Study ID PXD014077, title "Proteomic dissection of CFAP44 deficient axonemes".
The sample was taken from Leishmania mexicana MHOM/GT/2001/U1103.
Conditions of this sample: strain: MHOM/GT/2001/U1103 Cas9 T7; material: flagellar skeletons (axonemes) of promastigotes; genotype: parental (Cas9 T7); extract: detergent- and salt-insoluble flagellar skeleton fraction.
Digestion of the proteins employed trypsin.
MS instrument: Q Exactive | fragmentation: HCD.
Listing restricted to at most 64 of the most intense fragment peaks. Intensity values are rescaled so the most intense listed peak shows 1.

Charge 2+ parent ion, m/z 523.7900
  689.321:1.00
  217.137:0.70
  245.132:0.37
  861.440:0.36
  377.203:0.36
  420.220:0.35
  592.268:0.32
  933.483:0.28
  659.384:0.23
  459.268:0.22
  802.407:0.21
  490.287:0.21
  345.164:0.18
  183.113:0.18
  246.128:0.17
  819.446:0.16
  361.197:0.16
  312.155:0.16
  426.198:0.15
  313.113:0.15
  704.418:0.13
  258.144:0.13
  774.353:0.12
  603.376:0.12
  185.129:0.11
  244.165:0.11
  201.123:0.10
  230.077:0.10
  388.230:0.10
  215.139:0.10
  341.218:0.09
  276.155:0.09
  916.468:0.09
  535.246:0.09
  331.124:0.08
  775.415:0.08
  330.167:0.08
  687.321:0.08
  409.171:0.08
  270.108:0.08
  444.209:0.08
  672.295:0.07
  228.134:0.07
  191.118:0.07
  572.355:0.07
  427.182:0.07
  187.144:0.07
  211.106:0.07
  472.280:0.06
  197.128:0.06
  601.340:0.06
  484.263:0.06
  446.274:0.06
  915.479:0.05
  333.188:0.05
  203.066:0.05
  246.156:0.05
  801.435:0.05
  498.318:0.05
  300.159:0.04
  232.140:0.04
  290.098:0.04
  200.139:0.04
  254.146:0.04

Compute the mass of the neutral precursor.
1045.565 Da, the result of (m/z minus 1.00728) times 2.

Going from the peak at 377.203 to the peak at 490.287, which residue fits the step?
The two peaks differ by 113.084; this matches leucine or isoleucine (L/I), residue mass 113.084.

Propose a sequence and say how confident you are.
INDTLLTEK, 0.99

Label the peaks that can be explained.
200.139 a2, 211.106 b2-NH3, 228.134 b2, 258.144 y2-H2O, 276.155 y2, 312.155 int(DTL-H2O), 313.113 int(NDT-H2O), 330.167 int(DTL), 331.124 int(NDT), 377.203 y3, 426.198 b4-H2O, 427.182 b4-NH3, 444.209 b4, 472.280 y4-H2O, 490.287 y4, 603.376 y5, 704.418 y6, 801.435 y7-H2O, 819.446 y7, 915.479 y8-H2O, 916.468 y8-NH3, 933.483 y8
Likely interfering peptide: IMLPGDSTGR (2+, m/z 523.77): 232.140 y2, 245.132 b2, 333.188 y3, 420.220 y4, 535.246 y5, 592.268 y6, 689.321 y7, 802.407 y8